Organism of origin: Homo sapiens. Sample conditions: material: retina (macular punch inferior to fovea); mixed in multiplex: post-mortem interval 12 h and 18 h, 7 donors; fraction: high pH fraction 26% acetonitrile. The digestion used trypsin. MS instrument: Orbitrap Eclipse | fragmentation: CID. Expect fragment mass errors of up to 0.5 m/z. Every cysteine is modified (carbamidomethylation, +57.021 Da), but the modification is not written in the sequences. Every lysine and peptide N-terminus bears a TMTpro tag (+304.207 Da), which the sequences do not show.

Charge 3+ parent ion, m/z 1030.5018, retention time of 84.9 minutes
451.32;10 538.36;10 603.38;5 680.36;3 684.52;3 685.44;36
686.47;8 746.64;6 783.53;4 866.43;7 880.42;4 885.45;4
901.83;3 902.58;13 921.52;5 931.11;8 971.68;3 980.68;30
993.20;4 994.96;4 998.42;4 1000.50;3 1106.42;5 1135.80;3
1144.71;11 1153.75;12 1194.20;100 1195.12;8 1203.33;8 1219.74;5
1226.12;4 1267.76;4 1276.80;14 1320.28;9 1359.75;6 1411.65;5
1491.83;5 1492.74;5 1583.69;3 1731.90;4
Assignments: y1 at 451.32; y2 at 538.36; b3 at 603.38; y3 at 685.44; y3 M+1 at 686.47; b12-H2O(2+) at 783.53; y5 at 885.45; b14(2+) at 921.52; b15(2+) at 994.96; y6 at 1000.50; b18-H2O(2+) at 1144.71; b18(2+) at 1153.75; b19-H2O(2+) at 1194.20; b19(2+) at 1203.33; b20-H2O(2+) at 1267.76; b20(2+) at 1276.80; b21(2+) at 1320.28; y9-H2O at 1359.75; b10 at 1411.65; b12 at 1583.69
ID: AINPCSDTTM[Oxidation]TAEEFTDTVFSK
How sure: good, 90%
Alternatives: none found
Calculated mass: 3088.4866 Da
Error: -1.0 ppm
Share of listed intensity explained: 67%
Cleavages seen: 11 of 21
Source protein: Guanylyl cyclase-activating protein 1 (GUCA1A, P43080)
Organism: Homo sapiens
Residues whose order the peaks leave open: A1-N3, P4-M10, T11-A12